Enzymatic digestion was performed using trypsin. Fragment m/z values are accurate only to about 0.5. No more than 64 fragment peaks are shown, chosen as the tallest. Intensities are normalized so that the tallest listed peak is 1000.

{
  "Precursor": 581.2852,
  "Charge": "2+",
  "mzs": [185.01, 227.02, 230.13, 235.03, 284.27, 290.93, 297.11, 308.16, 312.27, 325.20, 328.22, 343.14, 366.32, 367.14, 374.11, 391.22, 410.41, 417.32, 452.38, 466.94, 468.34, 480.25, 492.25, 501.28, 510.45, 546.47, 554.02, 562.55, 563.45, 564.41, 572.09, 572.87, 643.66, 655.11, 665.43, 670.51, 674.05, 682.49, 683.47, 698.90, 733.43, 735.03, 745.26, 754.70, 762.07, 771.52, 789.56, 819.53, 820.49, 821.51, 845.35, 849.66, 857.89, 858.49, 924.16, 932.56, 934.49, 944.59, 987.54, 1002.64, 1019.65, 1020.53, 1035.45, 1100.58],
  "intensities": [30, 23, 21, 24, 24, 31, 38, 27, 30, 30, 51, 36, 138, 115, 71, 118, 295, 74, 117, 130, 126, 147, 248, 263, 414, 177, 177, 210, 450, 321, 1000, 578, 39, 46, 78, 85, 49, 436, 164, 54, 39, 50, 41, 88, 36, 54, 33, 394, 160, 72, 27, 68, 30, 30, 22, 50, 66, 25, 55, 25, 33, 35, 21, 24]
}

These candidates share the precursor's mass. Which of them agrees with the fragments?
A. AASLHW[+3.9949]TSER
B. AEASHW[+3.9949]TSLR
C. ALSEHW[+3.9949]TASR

Result: A, AASLHW[+3.9949]TSER. Series b and y, matched ions: 16 for A, 1 for B and 3 for C.

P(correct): 0.90
Peak assignments: 230.13 b3; 325.20 b4-H2O; 343.14 b4; 391.22 y3; 410.41 y6++; 452.38 a5; 466.94 y7++; 480.25 b5; 492.25 y4; 501.28 y8-H2O++; 510.45 y8++; 572.09 p-H2O++; 665.43 y5-NH3; 670.51 b6; 682.49 y5; 683.47 y5 isotope; 771.52 b7; 819.53 y6; 820.49 y6 isotope; 858.49 b8; 932.56 y7; 987.54 b9; 1019.65 y8